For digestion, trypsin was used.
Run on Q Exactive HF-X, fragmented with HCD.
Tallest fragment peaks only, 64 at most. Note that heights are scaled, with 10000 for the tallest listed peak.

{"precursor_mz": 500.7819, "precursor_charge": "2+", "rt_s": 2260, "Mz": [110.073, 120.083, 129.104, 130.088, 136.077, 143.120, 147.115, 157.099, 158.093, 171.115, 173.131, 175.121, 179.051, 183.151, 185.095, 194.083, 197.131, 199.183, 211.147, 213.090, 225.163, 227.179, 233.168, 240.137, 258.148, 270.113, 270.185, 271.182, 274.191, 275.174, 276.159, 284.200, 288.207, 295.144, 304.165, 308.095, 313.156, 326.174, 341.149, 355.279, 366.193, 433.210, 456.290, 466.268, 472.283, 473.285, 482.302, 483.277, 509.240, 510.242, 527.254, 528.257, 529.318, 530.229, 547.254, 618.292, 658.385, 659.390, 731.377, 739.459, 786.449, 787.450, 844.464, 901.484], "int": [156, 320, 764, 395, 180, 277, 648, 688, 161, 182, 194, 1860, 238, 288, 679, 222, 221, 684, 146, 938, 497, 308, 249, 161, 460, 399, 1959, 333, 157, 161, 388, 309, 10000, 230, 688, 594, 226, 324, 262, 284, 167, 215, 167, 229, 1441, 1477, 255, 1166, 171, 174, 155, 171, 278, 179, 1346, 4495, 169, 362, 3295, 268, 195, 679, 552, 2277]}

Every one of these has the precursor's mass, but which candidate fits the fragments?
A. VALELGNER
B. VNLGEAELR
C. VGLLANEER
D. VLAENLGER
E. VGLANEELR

Option C, VGLLANEER. Looking at matched b and y ions, we get 5 for A, 3 for B, 11 for C, 4 for D and 8 for E.

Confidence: 99%
Marked peaks: [(129.104, "a2"), (157.099, "b2"), (158.093, "y1-NH3"), (175.121, "y1"), (270.185, "b3"), (284.200, "int. GLL"), (304.165, "y2"), (366.193, "y6++"), (433.210, "y3"), (530.229, "y4-NH3"), (547.254, "y4"), (618.292, "y5"), (731.377, "y6"), (844.464, "y7"), (901.484, "y8")]